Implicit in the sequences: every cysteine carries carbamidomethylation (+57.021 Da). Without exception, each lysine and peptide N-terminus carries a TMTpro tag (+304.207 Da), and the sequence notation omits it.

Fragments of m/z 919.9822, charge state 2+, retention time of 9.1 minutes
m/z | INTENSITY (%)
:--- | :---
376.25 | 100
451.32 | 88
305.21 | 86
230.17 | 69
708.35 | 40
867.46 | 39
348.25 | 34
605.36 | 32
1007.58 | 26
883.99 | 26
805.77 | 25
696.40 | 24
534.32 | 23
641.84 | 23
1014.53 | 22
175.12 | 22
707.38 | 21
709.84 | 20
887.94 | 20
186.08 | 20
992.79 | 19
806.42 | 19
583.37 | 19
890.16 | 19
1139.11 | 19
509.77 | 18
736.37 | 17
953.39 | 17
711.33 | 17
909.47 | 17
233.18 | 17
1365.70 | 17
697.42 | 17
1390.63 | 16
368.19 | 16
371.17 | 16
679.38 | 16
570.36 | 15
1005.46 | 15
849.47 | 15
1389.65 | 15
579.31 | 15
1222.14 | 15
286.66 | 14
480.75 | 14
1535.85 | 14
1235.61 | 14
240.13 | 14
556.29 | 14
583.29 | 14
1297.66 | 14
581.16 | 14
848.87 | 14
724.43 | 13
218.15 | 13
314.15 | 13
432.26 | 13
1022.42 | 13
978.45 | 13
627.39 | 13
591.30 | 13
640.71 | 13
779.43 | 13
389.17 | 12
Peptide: AGTAFDFENMK (confidence 0.99)
Precursor error: -1.7 ppm | Backbone bonds with an ion: 7 of 10 | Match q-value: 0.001 | Protein: Rab GDP dissociation inhibitor alpha (GDI1, P31150) | Species: Homo sapiens | Measured neutral mass: 1837.950 Da | Specificity: one end was not made by the enzyme | Order not fixed by the main ion series: G2-T3, F5-D6, N9-M10
Fragment ions:
451.32	y1
696.40	y3
376.25	b1
534.32	b3
605.36	b4
867.46	b6
1014.53	b7
679.38	y3-NH3
348.25	a1

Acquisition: Sample from Homo sapiens. Experimental condition: run type: fraction series; material: spinal cord tissue; extract: high-pH reversed-phase peptide fraction; fraction: 87. The peptides come from proteins digested with trypsin. The peptide ions were fragmented by HCD; the mass spectrometer was Orbitrap Astral.